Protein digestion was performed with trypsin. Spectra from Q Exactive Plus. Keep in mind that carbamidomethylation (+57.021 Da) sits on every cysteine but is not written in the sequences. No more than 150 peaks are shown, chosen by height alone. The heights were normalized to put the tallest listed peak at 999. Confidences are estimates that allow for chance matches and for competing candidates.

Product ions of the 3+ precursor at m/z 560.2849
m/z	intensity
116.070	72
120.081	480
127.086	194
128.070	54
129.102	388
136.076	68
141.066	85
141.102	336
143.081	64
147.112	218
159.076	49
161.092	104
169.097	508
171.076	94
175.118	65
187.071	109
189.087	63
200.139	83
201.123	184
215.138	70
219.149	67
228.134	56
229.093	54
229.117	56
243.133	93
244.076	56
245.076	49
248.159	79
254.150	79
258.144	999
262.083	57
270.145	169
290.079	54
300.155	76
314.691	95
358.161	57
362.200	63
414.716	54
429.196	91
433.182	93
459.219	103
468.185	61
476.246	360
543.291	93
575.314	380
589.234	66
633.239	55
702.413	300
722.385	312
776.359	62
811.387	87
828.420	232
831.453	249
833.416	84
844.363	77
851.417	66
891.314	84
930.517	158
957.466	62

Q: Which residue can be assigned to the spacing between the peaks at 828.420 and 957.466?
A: The residue matching the gap of 129.046 is glutamate (E), residue mass 129.043.

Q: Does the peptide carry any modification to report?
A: No, none to report.

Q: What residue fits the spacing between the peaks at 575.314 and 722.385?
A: Observed difference: 147.071. Matching residue: phenylalanine (F). Residue mass: 147.068.

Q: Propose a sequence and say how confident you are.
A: KREELGDEFVNNTK (prob. 0.99)

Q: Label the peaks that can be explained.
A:
mz,ion
116.070,y2-17^2+
120.081,imm(F)
129.102,y1-18
147.112,y1
248.159,y2
300.155,int. ELG
362.200,y3
414.716,b7^2+
429.196,int. EELG
459.219,y4-17
476.246,y4
543.291,b4
575.314,y5
722.385,y6
811.387,b7-17
828.420,b7
833.416,y7-18
851.417,y7
957.466,b8

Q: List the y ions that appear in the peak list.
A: y1, y2, y3, y4, y5, y6 and y7.

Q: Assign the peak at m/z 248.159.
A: m/z 248.159 is assigned as y2, that is, the last 2 residues (TK), charge 1+.

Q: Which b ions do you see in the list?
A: b4, b7 and b8.

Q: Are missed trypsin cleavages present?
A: 2, located after K1 and R2.